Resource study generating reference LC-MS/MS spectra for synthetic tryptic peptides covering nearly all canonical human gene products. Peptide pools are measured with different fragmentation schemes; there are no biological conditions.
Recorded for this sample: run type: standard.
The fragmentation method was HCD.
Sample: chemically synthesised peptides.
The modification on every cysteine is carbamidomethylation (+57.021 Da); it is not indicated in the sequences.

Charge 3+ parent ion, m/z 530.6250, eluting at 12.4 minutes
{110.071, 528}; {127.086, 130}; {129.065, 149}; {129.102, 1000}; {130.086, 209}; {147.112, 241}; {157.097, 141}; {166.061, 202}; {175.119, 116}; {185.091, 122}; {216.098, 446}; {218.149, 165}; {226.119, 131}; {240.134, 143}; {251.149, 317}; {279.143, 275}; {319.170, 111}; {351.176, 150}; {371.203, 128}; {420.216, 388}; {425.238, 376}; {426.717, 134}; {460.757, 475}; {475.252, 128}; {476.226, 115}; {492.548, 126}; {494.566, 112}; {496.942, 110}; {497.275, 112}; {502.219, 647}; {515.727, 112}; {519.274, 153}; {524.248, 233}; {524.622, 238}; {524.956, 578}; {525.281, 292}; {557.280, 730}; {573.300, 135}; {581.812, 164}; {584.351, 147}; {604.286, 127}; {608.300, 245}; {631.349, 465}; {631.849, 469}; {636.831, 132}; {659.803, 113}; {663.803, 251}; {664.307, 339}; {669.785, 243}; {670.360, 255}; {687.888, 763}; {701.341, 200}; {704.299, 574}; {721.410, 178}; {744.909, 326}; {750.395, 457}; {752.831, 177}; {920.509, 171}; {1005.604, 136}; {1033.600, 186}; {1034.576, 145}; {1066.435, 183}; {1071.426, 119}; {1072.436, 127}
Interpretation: TNLVRHQAIHTGSR (0.99)
Modifications: none
Chemical formula: C66H112N26O20
Calculated mass: 1588.8546 Da
Error: -0.9 ppm
Matched intensity: 47%
Bond coverage: 12 of 13
Precursor neutral mass: 1588.853 Da
Residues the ladder does not order: G12-S13
Interpreted peaks: imm. H at 110.071 | y1 at 175.119 | b2 at 216.098 | internal IH at 251.149 | y5++ at 279.143 | y3 at 319.170 | y7++ at 371.203 | y4 at 420.216 | b7++ at 425.238 | y8-NH3++ at 426.717 | b8++ at 460.757 | y13+++ at 496.942 | y13+++ isotope at 497.275 | precursor-H2O+++ at 524.622 | y5 at 557.280 | y10-NH3++ at 573.300 | y10++ at 581.812 | b5 at 584.351 | y11++ at 631.349 | y11++ isotope at 631.849 | y6 at 670.360 | y12++ at 687.888 | b6 at 721.410 | y13++ at 744.909 | b8 at 920.509 | b9 at 1033.600